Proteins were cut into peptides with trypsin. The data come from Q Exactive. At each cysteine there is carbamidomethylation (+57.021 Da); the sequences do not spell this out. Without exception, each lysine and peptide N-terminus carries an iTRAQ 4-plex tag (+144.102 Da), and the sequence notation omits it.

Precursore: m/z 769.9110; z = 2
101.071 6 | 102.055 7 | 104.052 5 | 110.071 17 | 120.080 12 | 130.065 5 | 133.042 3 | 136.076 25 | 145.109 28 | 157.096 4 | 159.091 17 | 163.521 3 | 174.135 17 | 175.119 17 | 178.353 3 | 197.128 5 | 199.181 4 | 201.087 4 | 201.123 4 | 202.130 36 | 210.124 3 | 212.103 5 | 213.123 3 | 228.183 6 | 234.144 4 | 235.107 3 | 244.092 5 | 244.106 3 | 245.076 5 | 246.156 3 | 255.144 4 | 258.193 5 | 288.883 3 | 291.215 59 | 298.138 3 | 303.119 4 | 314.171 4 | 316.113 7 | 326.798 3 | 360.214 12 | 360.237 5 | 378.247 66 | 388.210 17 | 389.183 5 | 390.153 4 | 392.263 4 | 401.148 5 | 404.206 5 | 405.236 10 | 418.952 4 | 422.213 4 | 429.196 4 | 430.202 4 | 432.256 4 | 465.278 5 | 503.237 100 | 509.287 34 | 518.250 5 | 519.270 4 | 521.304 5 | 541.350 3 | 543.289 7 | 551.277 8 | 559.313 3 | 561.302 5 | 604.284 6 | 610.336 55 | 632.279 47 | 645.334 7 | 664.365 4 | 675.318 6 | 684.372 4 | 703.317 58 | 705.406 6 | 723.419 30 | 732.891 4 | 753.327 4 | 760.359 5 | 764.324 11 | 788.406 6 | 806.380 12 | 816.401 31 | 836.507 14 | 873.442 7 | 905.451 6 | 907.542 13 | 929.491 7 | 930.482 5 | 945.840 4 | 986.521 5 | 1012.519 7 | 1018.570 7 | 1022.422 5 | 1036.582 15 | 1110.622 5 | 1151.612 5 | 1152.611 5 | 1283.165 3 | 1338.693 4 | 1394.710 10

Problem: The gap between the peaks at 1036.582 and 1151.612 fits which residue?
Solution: The observed gap, 115.030, agrees with the residue mass of aspartate (D), 115.027.

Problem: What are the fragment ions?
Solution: y1 +K 291.215, y2 +S 378.247, y3 +M 509.287, y4 +T 610.336, y5 +L 723.419, y6 +L 836.507, y7 +A 907.542, y8 +E 1036.582, y9 +D 1151.612, b1 +G 202.130, b2 +W 388.210, b3 +D 503.237, b4 +E 632.279, b5 +A 703.317, b6 +L 816.401, b7 +L 929.491, y2-H2O 360.237, y5-H2O 705.406, y8-H2O 1018.570, b8-H2O 1012.519, a1 174.135, a2 360.214, a4 604.284, a5 675.318, a6 788.406, internal EA 201.087, internal DE 245.076, internal EAL 314.171, internal DEA 316.113, internal DEAL 429.196, Imm-E 102.055, Imm-M 104.052, Imm-W 159.091, cleaved tag 145.109, y9 13C 1152.611

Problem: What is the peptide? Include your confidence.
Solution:
#1 GWDEALLTMSK (0.99)

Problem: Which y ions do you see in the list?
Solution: y1, y2, y3, y4, y5, y6, y7, y8 and y9.

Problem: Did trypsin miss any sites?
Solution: No, none.

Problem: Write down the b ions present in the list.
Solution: b1, b2, b3, b4, b5, b6 and b7.